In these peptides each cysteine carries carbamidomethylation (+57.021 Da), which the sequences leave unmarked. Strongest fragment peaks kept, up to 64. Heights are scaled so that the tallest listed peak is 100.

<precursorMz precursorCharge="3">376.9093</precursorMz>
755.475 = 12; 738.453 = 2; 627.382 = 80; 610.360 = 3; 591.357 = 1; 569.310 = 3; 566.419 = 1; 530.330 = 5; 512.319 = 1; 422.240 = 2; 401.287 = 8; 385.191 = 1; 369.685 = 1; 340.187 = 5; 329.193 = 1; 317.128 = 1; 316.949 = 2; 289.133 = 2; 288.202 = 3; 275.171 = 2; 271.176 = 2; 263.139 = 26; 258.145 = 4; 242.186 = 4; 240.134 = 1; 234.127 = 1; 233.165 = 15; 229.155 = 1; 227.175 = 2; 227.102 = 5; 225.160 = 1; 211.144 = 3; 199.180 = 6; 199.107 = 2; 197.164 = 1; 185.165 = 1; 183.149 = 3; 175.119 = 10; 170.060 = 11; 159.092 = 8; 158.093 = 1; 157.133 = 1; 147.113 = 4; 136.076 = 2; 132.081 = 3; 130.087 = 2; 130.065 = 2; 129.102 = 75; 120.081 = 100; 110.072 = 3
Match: FLLKPEILR (high, 99%)
Calculated monoisotopic mass: 1127.7067 Da; Precursor error: -0.5 ppm; Explained intensity: 60%; Bonds covered: 6 of 8; Precursor neutral mass: 1127.706 Da
Fragment annotation: [(175.119, "y1 +R"), (288.202, "y2 +L"), (401.287, "y3 +I"), (530.330, "y4 +E"), (627.382, "y5 +P"), (755.475, "y6 +K"), (158.093, "y1-NH3"), (271.176, "y2-NH3"), (512.319, "y4-H2O"), (610.360, "y5-NH3"), (738.453, "y6-NH3"), (233.165, "a2"), (199.107, "internal PE-CO"), (199.180, "internal LL-CO"), (227.102, "internal PE"), (227.175, "internal LL"), (242.186, "internal LK"), (340.187, "internal PEI"), (120.081, "F immonium")]

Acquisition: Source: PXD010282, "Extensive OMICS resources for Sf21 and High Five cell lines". The study's record names Spodoptera frugiperda and Trichoplusia ni. Sample details: strain: Sf21; material: cells; extract: tryptic peptides, high pH reversed-phase prefractionated; method: MaxQuant Andromeda peak list, HCD FTMS. Enzyme: trypsin. The peak lists were processed by MaxQuant, which moves fragments of known charge to their 1+ m/z.